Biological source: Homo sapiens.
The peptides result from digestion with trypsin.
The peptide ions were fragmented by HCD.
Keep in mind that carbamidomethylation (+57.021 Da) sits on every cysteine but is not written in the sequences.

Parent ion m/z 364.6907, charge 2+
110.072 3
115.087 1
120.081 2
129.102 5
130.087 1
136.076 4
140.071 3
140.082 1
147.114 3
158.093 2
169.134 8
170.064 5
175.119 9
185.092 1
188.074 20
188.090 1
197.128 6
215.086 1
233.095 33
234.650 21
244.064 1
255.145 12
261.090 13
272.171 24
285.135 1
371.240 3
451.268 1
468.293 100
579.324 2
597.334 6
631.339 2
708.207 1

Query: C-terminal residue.
The residue is arginine (R).

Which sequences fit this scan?
MEPVPR
Probability correct: 99%

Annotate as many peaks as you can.
175.12 y_1, 272.17 y_2, 371.24 y_3, 468.29 y_4, 234.65 y_4 2+, 597.33 y_5, 261.09 b_2, 158.09 y_1-NH3, 255.15 y_2-NH3, 451.27 y_4-NH3, 579.32 y_5-H2O, 233.10 a_2, 169.13 internal PV-CO, 197.13 internal PV

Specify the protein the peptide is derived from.
UDP-N-acetylhexosamine pyrophosphorylase (UAP1, Q16222), residues 69 to 74.